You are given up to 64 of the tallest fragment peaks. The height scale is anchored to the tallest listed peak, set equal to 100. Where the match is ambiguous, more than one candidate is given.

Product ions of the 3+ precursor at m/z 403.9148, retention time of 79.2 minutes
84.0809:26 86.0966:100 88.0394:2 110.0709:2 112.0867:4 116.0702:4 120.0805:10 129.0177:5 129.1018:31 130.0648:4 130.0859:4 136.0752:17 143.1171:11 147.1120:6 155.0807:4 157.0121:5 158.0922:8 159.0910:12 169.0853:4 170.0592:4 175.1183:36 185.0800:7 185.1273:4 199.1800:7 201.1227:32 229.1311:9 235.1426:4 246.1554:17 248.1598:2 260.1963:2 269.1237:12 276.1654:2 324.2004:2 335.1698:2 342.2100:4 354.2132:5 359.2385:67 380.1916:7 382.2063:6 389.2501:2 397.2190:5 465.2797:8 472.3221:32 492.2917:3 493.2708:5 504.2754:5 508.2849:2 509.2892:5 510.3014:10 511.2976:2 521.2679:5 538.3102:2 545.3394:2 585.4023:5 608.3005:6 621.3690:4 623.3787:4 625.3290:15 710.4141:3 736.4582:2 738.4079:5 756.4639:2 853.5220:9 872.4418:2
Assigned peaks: 175.1183 (y1+ +R) | 246.1554 (y2+ +A) | 359.2385 (y3+ +L) | 472.3221 (y4+ +L) | 585.4023 (y5+ +L) | 756.4639 (y7+ +GN) | 853.5220 (y8+ +P) | 625.3290 (b6+) | 738.4079 (b7+ +L) | 158.0922 (y1-NH3+) | 229.1311 (y2-NH3+) | 342.2100 (y3-NH3+) | 493.2708 (b5-H2O+) | 608.3005 (b6-NH3+) | 88.0394 (a1+) | 201.1227 (a2+) | 710.4141 (a7+) | 155.0807 (int PG) | 185.1273 (int LA) | 269.1237 (int PGN) | 382.2063 (int PGNL) | 397.2190 (int KPGN) | 84.0809 (imm. K-NH3) | 86.0966 (imm. L/I) | 112.0867 (imm. R-NH3)
Plausible peptides:
#1 DIKPGNLLLAR	high, 99%
Mods: none
Error: -1.3 ppm
Organism: Mytilus edulis
Neutral mass: 1208.723 Da

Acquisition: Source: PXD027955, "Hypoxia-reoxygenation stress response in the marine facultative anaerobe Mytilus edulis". The sample comes from Mytilus edulis. Digestive gland mitochondria; Pro-Q Diamond phosphoprotein enrichment; short SDS-PAGE, in-gel reduction, alkylation, trypsin digestion, StageTip cleanup; nano-LC reversed phase ESI-MS/MS on Q Exactive Plus, label-free. Sample details: material: digestive gland mitochondria; extract: phosphoprotein enrichment; treatment: hypoxia-reoxygenation (10 min anoxia, 15 min reoxygenation). Digestion was done with trypsin.